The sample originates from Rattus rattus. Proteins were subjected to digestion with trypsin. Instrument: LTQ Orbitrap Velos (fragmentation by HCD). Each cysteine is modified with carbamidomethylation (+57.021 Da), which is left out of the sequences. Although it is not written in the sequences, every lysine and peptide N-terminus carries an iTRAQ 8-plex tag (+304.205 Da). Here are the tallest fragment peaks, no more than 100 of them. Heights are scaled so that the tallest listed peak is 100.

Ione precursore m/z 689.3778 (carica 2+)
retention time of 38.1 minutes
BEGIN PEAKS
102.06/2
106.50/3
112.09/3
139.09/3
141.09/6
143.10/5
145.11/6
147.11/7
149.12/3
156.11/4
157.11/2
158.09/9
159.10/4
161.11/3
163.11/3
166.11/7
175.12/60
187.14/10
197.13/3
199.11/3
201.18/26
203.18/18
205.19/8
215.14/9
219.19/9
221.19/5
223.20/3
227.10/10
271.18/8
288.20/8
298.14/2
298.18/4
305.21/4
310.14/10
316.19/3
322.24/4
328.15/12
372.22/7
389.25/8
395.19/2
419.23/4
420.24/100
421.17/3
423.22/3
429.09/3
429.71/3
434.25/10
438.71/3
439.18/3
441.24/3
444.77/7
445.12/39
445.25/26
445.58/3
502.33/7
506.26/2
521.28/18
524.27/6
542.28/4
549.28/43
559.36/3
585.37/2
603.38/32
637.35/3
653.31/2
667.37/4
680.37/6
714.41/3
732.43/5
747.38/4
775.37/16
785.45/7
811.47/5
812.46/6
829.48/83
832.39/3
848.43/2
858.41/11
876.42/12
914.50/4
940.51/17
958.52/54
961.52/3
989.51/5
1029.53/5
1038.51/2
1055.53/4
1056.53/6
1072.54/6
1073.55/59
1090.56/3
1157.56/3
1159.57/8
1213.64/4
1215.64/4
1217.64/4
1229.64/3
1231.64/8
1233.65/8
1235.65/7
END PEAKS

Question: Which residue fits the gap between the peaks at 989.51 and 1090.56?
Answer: That is a gap of 101.05, so it matches threonine (T) (residue mass 101.05).

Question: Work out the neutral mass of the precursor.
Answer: M = (m/z − 1.00728) × 2 = 1376.741 Da.

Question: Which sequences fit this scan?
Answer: DEPETLTLR
Confidence in the match: near certain

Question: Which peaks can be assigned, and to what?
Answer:
m/z 175.12: y1
m/z 288.20: y2
m/z 389.25: y3
m/z 502.33: y4
m/z 603.38: y5
m/z 732.43: y6
m/z 829.48: y7
m/z 958.52: y8
m/z 420.24: b1
m/z 549.28: b2
m/z 775.37: b4
m/z 876.42: b5
m/z 989.51: b6
m/z 1090.56: b7
m/z 157.11: y1-18
m/z 158.09: y1-17
m/z 271.18: y2-17
m/z 372.22: y3-17
m/z 585.37: y5-18
m/z 714.41: y6-18
m/z 811.47: y7-18
m/z 812.46: y7-17
m/z 940.51: y8-18
m/z 858.41: b5-18
m/z 1072.54: b7-18
m/z 521.28: a2
m/z 747.38: a4
m/z 848.43: a5
m/z 961.52: a6
m/z 680.37: precursor-18(2+)
m/z 187.14: int TL-28
m/z 197.13: int TL-18
m/z 199.11: int EP-28
m/z 215.14: int TL
m/z 227.10: int EP
m/z 298.18: int TLT-18
m/z 310.14: int PET-18
m/z 316.19: int TLT
m/z 328.15: int PET
m/z 441.24: int PETL
m/z 542.28: int PETLT
m/z 102.06: imm. E
m/z 112.09: imm. R-17
m/z 305.21: cleaved tag

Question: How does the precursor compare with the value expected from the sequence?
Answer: The error is -3.2 ppm, given a calculated m/z of 689.3800.